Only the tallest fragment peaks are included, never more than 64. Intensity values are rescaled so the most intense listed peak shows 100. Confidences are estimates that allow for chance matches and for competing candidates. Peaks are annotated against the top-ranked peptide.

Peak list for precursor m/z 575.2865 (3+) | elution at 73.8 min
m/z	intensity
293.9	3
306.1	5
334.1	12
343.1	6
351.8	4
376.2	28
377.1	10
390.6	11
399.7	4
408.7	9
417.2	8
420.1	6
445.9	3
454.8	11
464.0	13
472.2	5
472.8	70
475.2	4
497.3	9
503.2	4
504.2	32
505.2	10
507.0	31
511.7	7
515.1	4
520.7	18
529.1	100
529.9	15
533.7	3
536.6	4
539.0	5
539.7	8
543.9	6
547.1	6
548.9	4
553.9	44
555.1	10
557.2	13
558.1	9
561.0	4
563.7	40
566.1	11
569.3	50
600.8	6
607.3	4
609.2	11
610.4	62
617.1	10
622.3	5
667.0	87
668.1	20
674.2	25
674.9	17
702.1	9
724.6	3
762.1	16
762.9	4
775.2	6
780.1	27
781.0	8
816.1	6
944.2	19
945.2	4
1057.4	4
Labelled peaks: y2 = 306.1, y3 = 420.1, y4 = 507.0, y5 = 667.0, y5++ = 334.1, y6 = 780.1, y6++ = 390.6, y7++ = 454.8, y8++ = 511.7, b1 = 343.1, b4 = 702.1, b5 = 816.1, b5++ = 408.7, b6 = 944.2, b6++ = 472.8, b7 = 1057.4, b7++ = 529.1, b8++ = 609.2, b11++ = 775.2, a4 = 674.2, prec-H2O+++ = 569.3, y5 iso1 = 668.1, y6 iso1 = 781.0, b6 iso1 = 945.2
Best match: (tmt)-LPDFNQIC(cam)SNMR
Certainty: secure
Other possibilities: none in contention
Molecular formula: C70[13C]4H119N20[15N]O22S2
Precursor error: -0.5 ppm
Explained intensity: 54%
Cleavages seen: 9 of 11
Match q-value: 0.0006
Stretches of unproven order: P2-F4

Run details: Source species: Mus musculus. Protein cleavage by trypsin. Dissociation method: CID. The fragment scans are low resolution (about ±0.5 m/z).